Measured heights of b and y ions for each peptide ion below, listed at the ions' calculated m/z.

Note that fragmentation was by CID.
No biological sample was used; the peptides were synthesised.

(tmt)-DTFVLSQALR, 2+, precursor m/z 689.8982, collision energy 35
288.2030,5 [y2]
344.2110,4 [y6(2+)]
345.1971,59 [b1]
359.2401,8 [y3]
446.2448,42 [b2]
487.2987,8 [y4]
574.3307,38 [y5]
593.3132,96 [b3]
692.3817,43 [b4]
786.4832,48 [y7]
805.4657,91 [b5]
892.4977,28 [b6]
933.5516,57 [y8]
1020.5563,26 [b7]
1034.5994,100 [y9]
1091.5934,58 [b8]
1204.6775,40 [b9]

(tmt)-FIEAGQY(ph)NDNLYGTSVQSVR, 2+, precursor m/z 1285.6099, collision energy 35
361.2194,1 [y3]
377.2386,8 [b1]
489.2780,10 [y4]
490.3227,22 [b2]
588.3464,6 [y5]
619.3653,43 [b3]
675.3784,15 [y6]
690.4024,28 [b4]
747.4238,11 [b5]
776.4261,8 [y7]
833.4476,44 [y8]
848.3723,2 [y14(2+)]
875.4824,18 [b6]
976.4309,1 [y17(2+)]
996.5109,35 [y9]
1109.5950,17 [y10]
1118.5121,11 [b7]
1223.6378,100 [y11]
1232.5551,19 [b8]
1338.6648,11 [y12]
1347.5819,73 [b9]
1452.7078,12 [y13]
1461.6249,13 [b10]
1574.7090,19 [b11]
1695.7374,8 [y14]
1737.7723,23 [b12]
1794.7937,6 [b13]
1880.8175,21 [y16]
1895.8414,2 [b14]
1951.8546,21 [y17]
1982.8734,3 [b15]

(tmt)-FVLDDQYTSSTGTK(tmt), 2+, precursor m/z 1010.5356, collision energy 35
376.2757,10 [y1]
377.2386,25 [b1]
476.3070,28 [b2]
477.3234,9 [y2]
534.3448,15 [y3]
589.3911,16 [b3]
635.3926,11 [y4]
704.4180,87 [b4]
722.4246,20 [y5]
809.4566,23 [y6]
819.4450,100 [b5]
910.5043,32 [y7]
947.5035,25 [b6]
1073.5676,22 [y8]
1110.5669,20 [b7]
1201.6262,67 [y9]
1211.6146,11 [b8]
1298.6466,12 [b9]
1316.6532,66 [y10]
1385.6786,3 [b10]
1431.6801,23 [y11]
1486.7263,2 [b11]
1543.7478,4 [b12]
1544.7642,20 [y12]
1643.8325,10 [y13]
1644.7954,11 [b13]

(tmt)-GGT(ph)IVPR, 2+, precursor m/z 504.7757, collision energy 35
175.1190,9 [y1]
272.1717,100 [y2]
371.2401,13 [y3]
484.3242,25 [y4]
525.2272,5 [b3]
638.3112,3 [b4]
737.3796,90 [b5]

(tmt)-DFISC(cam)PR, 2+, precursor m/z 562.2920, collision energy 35
175.1190,6 [y1]
272.1717,19 [y2]
345.1971,80 [b1]
432.2024,9 [y3]
492.2656,39 [b2]
519.2344,31 [y4]
605.3496,45 [b3]
632.3185,26 [y5]
692.3817,37 [b4]
779.3868,100 [y6]
852.4123,63 [b5]
949.4651,6 [b6]

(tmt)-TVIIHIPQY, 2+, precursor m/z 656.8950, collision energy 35
310.1397,2 [y2]
397.2603,7 [b5(2+)]
407.1925,63 [y3]
430.2863,1 [b2]
453.8023,5 [b6(2+)]
502.3287,2 [b7(2+)]
520.2766,5 [y4]
543.3704,10 [b3]
566.3580,9 [b8(2+)]
793.5134,27 [b5]
906.5974,100 [b6]

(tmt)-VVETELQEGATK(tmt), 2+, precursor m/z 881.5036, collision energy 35
329.2386,45 [b1]
376.2757,30 [y1]
428.3070,36 [b2]
477.3234,37 [y2]
548.3605,15 [y3]
557.3496,3 [b3]
605.3820,100 [y4]
658.3973,28 [b4]
717.3879,14 [y11(2+)]
787.4399,91 [b5]
862.4832,41 [y6]
900.5240,49 [b6]
975.5672,62 [y7]
1028.5825,53 [b7]
1104.6099,32 [y8]
1157.6251,69 [b8]
1205.6575,61 [y9]
1214.6466,18 [b9]
1285.6837,28 [b10]
1334.7001,43 [y10]
1386.7314,17 [b11]
1433.7686,69 [y11]

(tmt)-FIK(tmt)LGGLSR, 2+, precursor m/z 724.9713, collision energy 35
245.1426,1 [y5(2+)]
262.1510,4 [y2]
375.2350,3 [y3]
377.2386,56 [b1]
432.2565,11 [y4]
480.3136,13 [y7(2+)]
480.8360,16 [b4(2+)]
489.2780,38 [y5]
490.3227,42 [b2]
509.3467,13 [b5(2+)]
536.8557,34 [y8(2+)]
537.8574,29 [b6(2+)]
594.3995,38 [b7(2+)]
602.3621,46 [y6]
637.9155,100 [b8(2+)]
847.5806,48 [b3]
959.6199,63 [y7]
960.6647,45 [b4]
1017.6861,9 [b5]
1072.7040,60 [y8]
1074.7075,19 [b6]
1187.7916,15 [b7]
1274.8236,80 [b8]

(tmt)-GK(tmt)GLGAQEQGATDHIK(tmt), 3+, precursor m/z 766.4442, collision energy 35
313.7130,7 [y3(2+)]
322.7284,2 [b2(2+)]
351.2392,1 [b3(2+)]
371.2265,2 [y4(2+)]
376.2757,52 [y1]
407.7812,4 [b4(2+)]
421.7503,5 [y5(2+)]
436.2919,5 [b5(2+)]
471.8105,11 [b6(2+)]
489.3598,34 [y2]
535.8398,21 [b7(2+)]
549.8089,5 [y8(2+)]
614.3302,5 [y9(2+)]
626.4187,100 [y3]
644.4496,5 [b2]
664.3903,2 [b9(2+)]
678.3595,2 [y10(2+)]
692.9011,44 [b10(2+)]
701.4710,4 [b3]
728.4196,39 [b11(2+)]
741.4457,17 [y4]
742.3887,10 [y12(2+)]
778.9435,10 [b12(2+)]
814.5551,8 [b4]
827.4415,11 [y14(2+)]
836.4570,98 [b13(2+)]
842.4933,21 [y5]
871.5765,4 [b5]
904.9864,33 [b14(2+)]
913.5305,9 [y6]
942.6136,7 [b6]
961.5284,36 [b15(2+)]
970.5519,29 [y7]
1006.0705,3 [y15(2+)]
1070.6722,83 [b7]
1098.6105,5 [y8]
1199.7148,12 [b8]
1227.6531,4 [y9]
1327.7734,6 [b9]
1355.7117,1 [y10]
1384.7949,2 [b10]
1455.8320,4 [b11]
1483.7703,2 [y12]
1556.8796,1 [b12]
1653.8757,2 [y14]
1671.9066,6 [b13]

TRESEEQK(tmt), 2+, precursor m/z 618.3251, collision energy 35
258.1561,3 [b2]
376.2757,71 [y1]
387.1987,6 [b3]
425.2294,9 [y5(2+)]
474.2307,12 [b4]
489.7507,3 [y6(2+)]
504.3343,100 [y2]
567.8013,41 [y7(2+)]
603.2733,100 [b5]
633.3769,94 [y3]
732.3159,59 [b6]
762.4195,18 [y4]
849.4515,47 [y5]
860.3745,32 [b7]
978.4941,53 [y6]

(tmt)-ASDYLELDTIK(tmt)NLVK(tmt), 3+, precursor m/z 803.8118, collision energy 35
301.2073,4 [b1]
376.2757,35 [y1]
388.2393,3 [b2]
475.3441,19 [y2]
503.2663,50 [b3]
530.3682,10 [y5(2+)]
586.9102,5 [y6(2+)]
588.4282,10 [y3]
637.4340,91 [y7(2+)]
666.3297,14 [b4]
694.9475,11 [y8(2+)]
702.4711,24 [y4]
751.4895,36 [y9(2+)]
779.4137,13 [b5]
816.0108,4 [y10(2+)]
854.4821,28 [b11(2+)]
872.5529,9 [y11(2+)]
908.4563,25 [b6]
911.5035,33 [b12(2+)]
954.0845,100 [y12(2+)]
968.0456,79 [b13(2+)]
1011.5980,6 [y13(2+)]
1017.5798,36 [b14(2+)]
1021.5403,8 [b7]
1055.1140,18 [y14(2+)]
1059.7290,14 [y5]
1136.5673,53 [b8]
1172.8131,2 [y6]
1237.6150,3 [b9]
1273.8608,4 [y7]
1350.6990,2 [b10]
1388.8877,3 [y8]
1501.9718,1 [y9]